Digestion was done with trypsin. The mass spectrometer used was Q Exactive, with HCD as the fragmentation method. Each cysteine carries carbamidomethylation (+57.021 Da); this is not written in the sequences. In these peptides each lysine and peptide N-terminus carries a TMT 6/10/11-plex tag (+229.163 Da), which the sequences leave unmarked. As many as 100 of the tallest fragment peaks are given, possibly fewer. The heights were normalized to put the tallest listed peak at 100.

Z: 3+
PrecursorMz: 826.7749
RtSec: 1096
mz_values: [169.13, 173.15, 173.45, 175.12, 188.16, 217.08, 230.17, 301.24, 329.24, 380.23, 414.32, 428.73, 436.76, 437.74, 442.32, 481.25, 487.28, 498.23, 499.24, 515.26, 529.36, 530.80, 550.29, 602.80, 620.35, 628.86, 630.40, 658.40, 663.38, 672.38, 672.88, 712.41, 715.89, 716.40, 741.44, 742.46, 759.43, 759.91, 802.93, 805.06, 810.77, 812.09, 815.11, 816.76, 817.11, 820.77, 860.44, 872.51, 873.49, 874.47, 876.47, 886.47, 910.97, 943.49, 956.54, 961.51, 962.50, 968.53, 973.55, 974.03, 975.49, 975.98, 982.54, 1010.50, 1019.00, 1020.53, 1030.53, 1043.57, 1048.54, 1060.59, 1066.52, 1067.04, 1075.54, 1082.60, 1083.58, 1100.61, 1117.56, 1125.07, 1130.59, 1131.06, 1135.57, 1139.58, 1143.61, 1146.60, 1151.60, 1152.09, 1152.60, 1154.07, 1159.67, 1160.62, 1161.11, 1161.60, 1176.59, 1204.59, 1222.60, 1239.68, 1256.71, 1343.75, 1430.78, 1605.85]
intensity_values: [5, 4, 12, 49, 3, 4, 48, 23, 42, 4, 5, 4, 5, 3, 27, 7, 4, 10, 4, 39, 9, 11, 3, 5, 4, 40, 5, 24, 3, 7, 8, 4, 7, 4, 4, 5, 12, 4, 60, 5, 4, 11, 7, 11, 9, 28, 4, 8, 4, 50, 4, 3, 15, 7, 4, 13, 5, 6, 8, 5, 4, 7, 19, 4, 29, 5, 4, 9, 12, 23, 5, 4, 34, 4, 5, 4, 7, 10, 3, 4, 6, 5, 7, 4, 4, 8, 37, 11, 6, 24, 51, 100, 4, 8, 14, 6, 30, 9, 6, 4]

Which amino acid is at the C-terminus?
Arginine, R.

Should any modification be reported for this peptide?
No, there is none to report.

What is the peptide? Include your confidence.
VISETDSSSSPVSTKPQDR (prob. 0.99)

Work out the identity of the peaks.
802.93: y13²⁺
874.47: b6
175.12: y1
230.17: whole tag
329.24: b1
628.86: y9²⁺
515.26: y4
1152.60: b18²⁺
1075.54: y18²⁺
1256.71: y9
1019.00: y17²⁺
820.77: p-H2O³⁺
442.32: b2
658.40: b4
1060.59: y7
301.24: a1
982.54: b15²⁺
910.97: y15²⁺
1222.60: b10
961.51: b7
1048.54: b8
530.80: y7²⁺
498.23: y4-NH3
1043.57: y7-NH3
1343.75: y10
529.36: b3
872.51: y5
672.88: y10²⁺ M+1
1204.59: b10-H2O
975.98: y16²⁺ M+1
715.89: y11²⁺
1117.56: b9-H2O
943.49: b7-H2O
1143.61: b18-H2O²⁺
672.38: y10²⁺
1430.78: y11
1135.57: b9
1239.68: y9-NH3
1159.67: y8
1066.52: y18-H2O²⁺
630.40: a4
436.76: y5²⁺
974.03: b15-NH3²⁺
414.32: a2
487.28: y6²⁺
1030.53: b8-H2O
620.35: y9-NH3²⁺
860.44: y14²⁺
1010.50: y17-NH3²⁺
1067.04: y18-NH3²⁺
217.08: internal SE
956.54: y6-NH3
741.44: b5-H2O
975.49: y16²⁺
663.38: y10-H2O²⁺

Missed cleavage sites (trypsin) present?
None present.